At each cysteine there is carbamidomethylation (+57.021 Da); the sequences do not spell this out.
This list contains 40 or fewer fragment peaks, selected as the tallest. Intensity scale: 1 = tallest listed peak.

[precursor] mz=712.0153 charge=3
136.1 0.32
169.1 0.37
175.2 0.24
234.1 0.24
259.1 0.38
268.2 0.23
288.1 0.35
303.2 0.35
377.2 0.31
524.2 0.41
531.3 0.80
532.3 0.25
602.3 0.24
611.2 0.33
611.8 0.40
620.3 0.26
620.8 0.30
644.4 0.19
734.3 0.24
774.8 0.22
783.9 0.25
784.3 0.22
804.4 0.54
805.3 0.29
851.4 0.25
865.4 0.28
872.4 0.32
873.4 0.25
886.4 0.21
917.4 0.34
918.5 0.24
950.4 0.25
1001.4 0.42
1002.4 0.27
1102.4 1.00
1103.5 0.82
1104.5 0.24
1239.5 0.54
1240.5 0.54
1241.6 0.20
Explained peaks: 136.1: immonium Y; 175.2: y1; 259.1: b3; 288.1: y2; 531.3: y5; 532.3: y5 iso1; 620.8: y11^2; 644.4: y6; 734.3: y13^2; 774.8: y14-NH3^2 or y14-H2O^2; 783.9: y14^2; 865.4: y15^2; 872.4: y8; 1001.4: y9; 1002.4: y9 iso1; 1102.4: y10; 1103.5: y10 iso1; 1239.5: y11
Peptide call: SGNFYVNLHTENNLGGELR
Estimated confidence: 99%
PTMs: none
Chemical formula: C92H140N28O31
Theoretical neutral mass: 2133.0239 Da
Intensity explained: 52%
Backbone bonds with an ion: 12 of 18
Protein match: Hemolysin-type calcium-binding region (Tery_2055, Q113M8)
Neutral mass: 2133.024 Da

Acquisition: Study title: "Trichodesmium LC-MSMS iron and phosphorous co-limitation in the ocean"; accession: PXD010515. Sample organism: Trichodesmium erythraeum IMS101. Sample conditions: strain: IMS101. Enzymatic digestion was performed using trypsin. These spectra were measured on Orbitrap Fusion. Low-resolution MS/MS; allow 0.5 m/z on fragment masses.